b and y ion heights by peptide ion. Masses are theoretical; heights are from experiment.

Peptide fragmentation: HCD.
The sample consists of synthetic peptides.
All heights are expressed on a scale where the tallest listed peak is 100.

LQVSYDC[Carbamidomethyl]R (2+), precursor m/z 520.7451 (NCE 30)
175.119 : 8 <y1+>
242.150 : 57 <b2+>
335.150 : 40 <y2+>
341.218 : 4 <b3+>
350.640 : 2 <y5++>
450.177 : 7 <y3+>
613.240 : 10 <y4+>
700.272 : 58 <y5+>
799.340 : 100 <y6+>
927.399 : 5 <y7+>

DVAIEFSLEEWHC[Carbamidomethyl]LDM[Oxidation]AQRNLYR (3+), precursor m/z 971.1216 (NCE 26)
175.119 : 3 <y1+>
215.103 : 48 <b2+>
286.140 : 100 <b3+>
399.224 : 28 <b4+>
528.266 : 15 <b5+>
534.274 : 9 <y8++>
675.335 : 4 <b6+>
728.345 : 4 <y11++>
728.841 : 4 <b12++>
796.875 : 6 <y12++>
889.914 : 13 <y13++>
954.436 : 19 <y14++>
1018.957 : 22 <y15++>
1067.542 : 8 <y8+>
1075.499 : 20 <y16++>
1119.015 : 40 <y17++>
1192.549 : 50 <y18++>
1257.070 : 65 <y19++>
1349.131 : 11 <y21++>

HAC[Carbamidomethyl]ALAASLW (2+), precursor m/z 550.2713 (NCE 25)
205.097 : 100 <y1+>
209.103 : 1 <b2+>
277.131 : 1 <b5++>
312.650 : 9 <b6++>
318.181 : 30 <y2+>
348.168 : 7 <b7++>
369.134 : 1 <b3+>
391.684 : 10 <b8++>
405.213 : 3 <y3+>
440.171 : 2 <b4+>
476.250 : 2 <y4+>
547.287 : 1 <y5+>
553.255 : 15 <b5+>
624.292 : 17 <b6+>
695.329 : 27 <b7+>
782.361 : 48 <b8+>
895.445 : 47 <b9+>

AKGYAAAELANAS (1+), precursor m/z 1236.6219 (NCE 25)
200.139 : 1 <b2+>
420.224 : 3 <b4+>
475.251 : 2 <y5+>
491.261 : 10 <b5+>
562.298 : 25 <b6+>
604.294 : 1 <y6+>
633.336 : 38 <b7+>
675.331 : 3 <y7+>
746.368 : 5 <y8+>
762.378 : 54 <b8+>
817.405 : 4 <y9+>
875.462 : 79 <b9+>
946.499 : 89 <b10+>
980.468 : 2 <y10+>
1037.490 : 6 <y11+>
1060.542 : 53 <b11+>
1131.579 : 100 <b12+>
1165.585 : 1 <y12+>

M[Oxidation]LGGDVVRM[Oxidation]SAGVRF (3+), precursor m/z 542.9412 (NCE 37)
166.086 : 29 <y1+>
261.127 : 28 <b2+>
318.148 : 7 <b3+>
322.187 : 8 <y2+>
470.245 : 6 <y8++>
478.277 : 20 <y4+>
519.779 : 10 <y9++>
549.314 : 18 <y5+>
569.313 : 38 <y10++>
636.346 : 16 <y6+>
655.338 : 20 <y12++>
683.848 : 100 <y13++>
740.390 : 14 <y14++>
783.382 : 5 <y7+>

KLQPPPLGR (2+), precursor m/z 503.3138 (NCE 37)
175.119 : 8 <y1+>
221.642 : 1 <y4++>
232.140 : 2 <y2+>
242.186 : 5 <b2+>
270.169 : 8 <y5++>
318.695 : 6 <y6++>
345.224 : 1 <y3+>
370.245 : 11 <b3+>
442.277 : 14 <y4+>
467.298 : 1 <b4+>
539.330 : 32 <y5+>
636.383 : 100 <y6+>
764.441 : 13 <y7+>
877.525 : 12 <y8+>

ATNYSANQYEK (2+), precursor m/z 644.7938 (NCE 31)
147.113 : 10 <y1+>
173.092 : 17 <b2+>
276.155 : 5 <y2+>
287.135 : 15 <b3+>
439.219 : 14 <y3+>
450.198 : 5 <b4+>
501.730 : 2 <y8++>
537.230 : 2 <b5+>
567.277 : 7 <y4+>
681.320 : 21 <y5+>
752.357 : 38 <y6+>
839.389 : 100 <y7+>
1002.453 : 35 <y8+>
1013.432 : 1 <b9+>
1116.496 : 31 <y9+>

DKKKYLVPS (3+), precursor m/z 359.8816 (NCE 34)
106.050 : 42 <y1+>
203.103 : 100 <y2+>
244.129 : 12 <b2+>
250.663 : 3 <b4++>
332.195 : 4 <b5++>
388.737 : 33 <b6++>
438.271 : 67 <b7++>
486.797 : 2 <b8++>
500.319 : 4 <b4+>
663.382 : 8 <b5+>
776.466 : 27 <b6+>
875.535 : 4 <b7+>

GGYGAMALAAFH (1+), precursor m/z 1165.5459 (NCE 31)
156.077 : 100 <y1+>
303.145 : 80 <y2+>
374.182 : 65 <y3+>
406.172 : 26 <b5+>
445.219 : 93 <y4+>
537.213 : 20 <b6+>
558.303 : 54 <y5+>
608.250 : 54 <b7+>
629.341 : 31 <y6+>
721.334 : 29 <b8+>
760.381 : 16 <y7+>
792.371 : 35 <b9+>
863.408 : 32 <b10+>
888.440 : 10 <y9+>
1010.476 : 14 <b11+>

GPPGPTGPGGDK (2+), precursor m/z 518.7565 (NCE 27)
147.113 : 4 <y1+>
155.081 : 12 <b2+>
252.134 : 1 <b3+>
262.140 : 1 <y2+>
309.156 : 9 <b4+>
319.161 : 1 <y3+>
364.682 : 4 <y8++>
393.193 : 1 <y9++>
441.719 : 100 <y10++>
473.235 : 3 <y5+>
490.246 : 1 <y11++>
507.256 : 2 <b6+>
530.257 : 6 <y6+>
564.278 : 1 <b7+>
631.305 : 1 <y7+>
728.357 : 14 <y8+>
775.373 : 1 <b10+>
785.379 : 9 <y9+>
882.432 : 13 <y10+>
890.400 : 5 <b11+>

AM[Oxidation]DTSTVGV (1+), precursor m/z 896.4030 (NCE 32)
175.108 : 3 <y2+>
219.080 : 42 <b2+>
274.176 : 7 <y3+>
334.107 : 60 <b3+>
375.224 : 3 <y4+>
435.154 : 100 <b4+>
462.256 : 2 <y5+>
522.186 : 11 <b5+>
623.234 : 15 <b6+>
722.303 : 8 <b7+>